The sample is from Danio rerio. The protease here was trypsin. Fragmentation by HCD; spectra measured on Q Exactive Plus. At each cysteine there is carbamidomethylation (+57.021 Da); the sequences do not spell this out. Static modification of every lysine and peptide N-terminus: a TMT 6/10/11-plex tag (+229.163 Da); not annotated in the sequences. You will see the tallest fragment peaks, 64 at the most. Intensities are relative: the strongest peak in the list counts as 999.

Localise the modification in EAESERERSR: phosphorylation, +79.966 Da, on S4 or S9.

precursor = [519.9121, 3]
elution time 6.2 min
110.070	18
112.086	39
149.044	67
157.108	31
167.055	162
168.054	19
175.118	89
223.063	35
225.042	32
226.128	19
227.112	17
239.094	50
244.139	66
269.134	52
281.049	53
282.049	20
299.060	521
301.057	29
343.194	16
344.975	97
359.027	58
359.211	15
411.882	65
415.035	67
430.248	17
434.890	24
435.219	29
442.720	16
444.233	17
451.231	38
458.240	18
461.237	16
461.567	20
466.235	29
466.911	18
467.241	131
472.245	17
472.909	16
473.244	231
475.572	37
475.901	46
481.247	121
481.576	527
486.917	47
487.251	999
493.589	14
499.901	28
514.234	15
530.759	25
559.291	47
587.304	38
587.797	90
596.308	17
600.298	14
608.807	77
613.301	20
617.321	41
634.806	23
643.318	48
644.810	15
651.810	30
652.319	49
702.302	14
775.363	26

There is a fit between b(6)^2 at 466.235, b(8)^2 at 608.807 and b(5) at 775.363 and S9, and none between b(6)^2 at 466.235, b(8)^2 at 608.807 and b(5) at 775.363 and S4. EAESERERS(ph)R, with S9 as the site.

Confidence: high
Fragment annotation: imm(R-NH3) = 112.086 | y(1)-H2O = 157.108 | y(1) = 175.118 | y(2)-H3PO4 = 244.139 | y(5)-H3PO4^2 = 343.194 | b(1) = 359.211 | b(2) = 430.248 | y(7)-H3PO4^2 = 451.231 | b(6)^2 = 466.235 | precursor-H3PO4^3 = 487.251 | precursor-NH3^3 = 514.234 | b(7)^2 = 530.759 | b(3) = 559.291 | b(8)-NH3^2 = 600.298 | b(8)^2 = 608.807 | b(9)-H3PO4^2 = 643.318 | b(5) = 775.363